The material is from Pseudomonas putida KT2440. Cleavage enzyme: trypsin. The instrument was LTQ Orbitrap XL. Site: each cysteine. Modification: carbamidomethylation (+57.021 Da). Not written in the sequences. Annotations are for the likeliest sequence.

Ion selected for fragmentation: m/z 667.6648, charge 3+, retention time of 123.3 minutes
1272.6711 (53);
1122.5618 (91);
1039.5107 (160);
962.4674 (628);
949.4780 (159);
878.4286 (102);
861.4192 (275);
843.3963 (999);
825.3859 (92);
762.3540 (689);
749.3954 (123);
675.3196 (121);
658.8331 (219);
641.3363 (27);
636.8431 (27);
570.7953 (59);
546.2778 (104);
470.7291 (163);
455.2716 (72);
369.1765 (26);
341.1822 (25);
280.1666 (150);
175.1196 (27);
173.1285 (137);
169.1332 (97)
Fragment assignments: 175.12 = y1 +R, 546.28 = y4 +NAW, 675.32 = y5 +E, 762.35 = y6 +S, 861.42 = y7 +V, 962.47 = y8 +T, 455.27 = b4, 641.34 = b6 +GE, 843.40 = b8 +SD, 470.73 = b9++ +P, 1039.51 = b10 +V, 825.39 = b8-H2O, 1122.56 = b11-H2O
Leading candidate: RGQIGESDPVTVSENAWR
Confidence: firm, 99%
Runners-up: none
Precursor error: +0.7 ppm; Matched intensity: 75%; Backbone bonds with an ion: 10 of 17; Source protein: serine-type D-Ala-D-Ala carboxypeptidase (dacA, Q88DM2); Location: 80-97; Observed mass: 1999.973 Da